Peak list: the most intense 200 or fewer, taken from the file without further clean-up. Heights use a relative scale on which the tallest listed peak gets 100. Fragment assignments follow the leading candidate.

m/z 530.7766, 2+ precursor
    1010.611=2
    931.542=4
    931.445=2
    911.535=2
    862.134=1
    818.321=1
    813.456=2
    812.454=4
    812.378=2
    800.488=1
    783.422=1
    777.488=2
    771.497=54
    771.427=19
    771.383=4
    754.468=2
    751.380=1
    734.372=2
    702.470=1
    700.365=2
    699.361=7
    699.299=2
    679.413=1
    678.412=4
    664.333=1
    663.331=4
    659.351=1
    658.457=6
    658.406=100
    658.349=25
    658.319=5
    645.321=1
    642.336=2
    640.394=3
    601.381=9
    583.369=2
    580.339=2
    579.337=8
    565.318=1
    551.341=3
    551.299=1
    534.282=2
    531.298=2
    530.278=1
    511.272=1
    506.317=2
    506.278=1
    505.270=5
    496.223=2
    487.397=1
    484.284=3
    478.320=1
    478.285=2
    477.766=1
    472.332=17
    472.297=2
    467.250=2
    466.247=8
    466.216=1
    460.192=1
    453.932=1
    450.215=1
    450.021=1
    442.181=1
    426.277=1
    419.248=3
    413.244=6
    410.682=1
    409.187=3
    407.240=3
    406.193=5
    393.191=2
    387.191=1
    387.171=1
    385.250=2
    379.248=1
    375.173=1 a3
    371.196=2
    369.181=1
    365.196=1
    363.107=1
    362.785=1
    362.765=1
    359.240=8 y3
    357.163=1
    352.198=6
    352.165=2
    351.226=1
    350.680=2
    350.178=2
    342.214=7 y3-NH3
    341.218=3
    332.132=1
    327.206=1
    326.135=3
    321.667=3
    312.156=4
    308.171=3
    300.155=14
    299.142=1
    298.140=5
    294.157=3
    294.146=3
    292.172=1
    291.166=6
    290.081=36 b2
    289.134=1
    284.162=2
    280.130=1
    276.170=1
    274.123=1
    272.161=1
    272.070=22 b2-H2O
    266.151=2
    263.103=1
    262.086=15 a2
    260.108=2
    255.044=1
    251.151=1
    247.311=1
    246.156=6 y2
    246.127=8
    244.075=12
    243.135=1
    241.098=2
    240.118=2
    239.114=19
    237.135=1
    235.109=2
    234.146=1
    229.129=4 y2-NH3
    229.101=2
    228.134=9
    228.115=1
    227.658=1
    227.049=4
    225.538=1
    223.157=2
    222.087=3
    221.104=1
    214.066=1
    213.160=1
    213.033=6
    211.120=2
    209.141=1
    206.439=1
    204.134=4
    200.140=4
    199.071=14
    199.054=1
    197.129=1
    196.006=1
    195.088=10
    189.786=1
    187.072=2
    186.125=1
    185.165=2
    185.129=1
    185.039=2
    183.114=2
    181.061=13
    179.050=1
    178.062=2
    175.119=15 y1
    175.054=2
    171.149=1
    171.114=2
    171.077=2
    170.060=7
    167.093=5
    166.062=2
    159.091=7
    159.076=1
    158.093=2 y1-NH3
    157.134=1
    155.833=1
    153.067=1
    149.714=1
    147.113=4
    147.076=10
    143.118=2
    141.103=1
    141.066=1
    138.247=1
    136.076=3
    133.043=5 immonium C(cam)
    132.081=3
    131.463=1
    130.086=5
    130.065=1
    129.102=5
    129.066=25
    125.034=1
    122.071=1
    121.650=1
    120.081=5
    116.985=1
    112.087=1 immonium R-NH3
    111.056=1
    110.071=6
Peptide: [Acetyl]-SC[Carbamidomethyl]IGEILAR
Probability correct: 99%
Mods: acetylation on the N-terminus and carbamidomethylation on C2
Elemental formula: C44H77N13O15S
Monoisotopic mass: 1059.5383 Da
Explained intensity: 14%
Protein match: Steroid 17-alpha-hydroxylase/17,20 lyase (CYP17A1, P05093)
Residues: 441-449
Residues the ladder does not order: S1-C2, I3-I6

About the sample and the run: The sample derives from Homo sapiens. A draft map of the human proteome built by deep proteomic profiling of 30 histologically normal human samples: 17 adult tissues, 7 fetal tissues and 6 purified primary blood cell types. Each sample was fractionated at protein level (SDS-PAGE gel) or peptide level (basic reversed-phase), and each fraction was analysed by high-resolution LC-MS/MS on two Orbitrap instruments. Sample conditions: clinical group: histologically normal; time: adult; material: adrenal gland; extract: SDS-PAGE gel protein fractionation; method: gel fractionation, LTQ Orbitrap Elite; fraction: 14. Protease: trypsin. Fragmentation by HCD.